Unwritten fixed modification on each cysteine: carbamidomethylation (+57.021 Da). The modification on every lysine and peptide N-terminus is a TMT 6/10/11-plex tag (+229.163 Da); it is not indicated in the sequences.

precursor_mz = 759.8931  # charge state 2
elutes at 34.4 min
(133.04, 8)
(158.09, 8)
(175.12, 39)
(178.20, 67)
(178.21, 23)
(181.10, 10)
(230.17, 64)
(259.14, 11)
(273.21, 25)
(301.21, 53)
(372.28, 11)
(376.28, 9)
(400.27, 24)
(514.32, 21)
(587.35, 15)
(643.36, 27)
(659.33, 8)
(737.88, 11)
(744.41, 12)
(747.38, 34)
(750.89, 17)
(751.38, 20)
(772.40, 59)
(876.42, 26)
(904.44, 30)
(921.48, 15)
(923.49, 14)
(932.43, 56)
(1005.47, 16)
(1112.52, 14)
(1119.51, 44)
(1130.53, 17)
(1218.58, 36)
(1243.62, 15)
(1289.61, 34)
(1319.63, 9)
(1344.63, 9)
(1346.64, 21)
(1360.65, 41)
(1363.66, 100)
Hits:
- AVNEECPTITR [99%]
Modified residues: only the fixed ones
Elemental formula: C60[13C]4H108N17[15N]O22S
Theoretical neutral mass: 1517.7711 Da
Precursor error: +0.4 ppm
Neutral mass: 1517.772 Da
Peaks accounted for:
* 133.04 = Imm-C(cam)
* 158.09 = y(1)-17
* 175.12 = y(1)
* 230.17 = tag ion
* 259.14 = y(2)-17
* 273.21 = a(1)
* 301.21 = b(1)
* 372.28 = a(2)
* 400.27 = b(2)
* 514.32 = b(3)
* 587.35 = y(5)
* 643.36 = b(4)
* 744.41 = a(5)
* 747.38 = y(6)
* 750.89 = precursor-18^2
* 751.38 = precursor-17^2
* 772.40 = b(5)
* 876.42 = y(7)
* 904.44 = a(6)
* 932.43 = b(6)
* 1005.47 = y(8)
* 1112.52 = b(8)-18
* 1119.51 = y(9)
* 1130.53 = b(8)
* 1218.58 = y(10)
* 1243.62 = b(9)

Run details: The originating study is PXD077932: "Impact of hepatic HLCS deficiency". The sample material stems from Mus musculus. Recorded for this sample: run type: fraction series; material: liver; genotype: Hlcs floxed; time: 24 h fasted; tmt mix: eGFP-injected control and iCre-injected Hlcs liver knockout; fraction: 6. Digestion protease: trypsin. Instrument and fragmentation method: Orbitrap Fusion Lumos, HCD.